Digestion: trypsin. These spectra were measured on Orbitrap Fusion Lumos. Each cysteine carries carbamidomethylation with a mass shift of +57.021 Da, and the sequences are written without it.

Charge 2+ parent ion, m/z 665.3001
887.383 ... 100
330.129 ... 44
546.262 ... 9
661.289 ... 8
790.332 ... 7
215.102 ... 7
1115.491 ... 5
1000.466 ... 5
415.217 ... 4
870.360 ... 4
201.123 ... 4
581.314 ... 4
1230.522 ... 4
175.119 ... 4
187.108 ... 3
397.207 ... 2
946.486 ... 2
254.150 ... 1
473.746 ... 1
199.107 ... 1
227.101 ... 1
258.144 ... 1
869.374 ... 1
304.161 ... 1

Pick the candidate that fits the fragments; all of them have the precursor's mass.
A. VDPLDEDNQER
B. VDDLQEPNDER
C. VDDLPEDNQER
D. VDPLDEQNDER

Answer C: VDDLPEDNQER. In terms of matched b and y ions, the counts are 8 for A, 8 for B, 11 for C and 7 for D.

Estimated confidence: 99%
Marked peaks:
* 175.12 = y1
* 187.11 = a2
* 199.11 = internal PE-CO
* 215.10 = b2
* 227.10 = internal PE
* 304.16 = y2
* 330.13 = b3
* 546.26 = y4
* 661.29 = y5
* 790.33 = y6
* 869.37 = y7-H2O
* 870.36 = y7-NH3
* 887.38 = y7
* 1000.47 = y8
* 1115.49 = y9
* 1230.52 = y10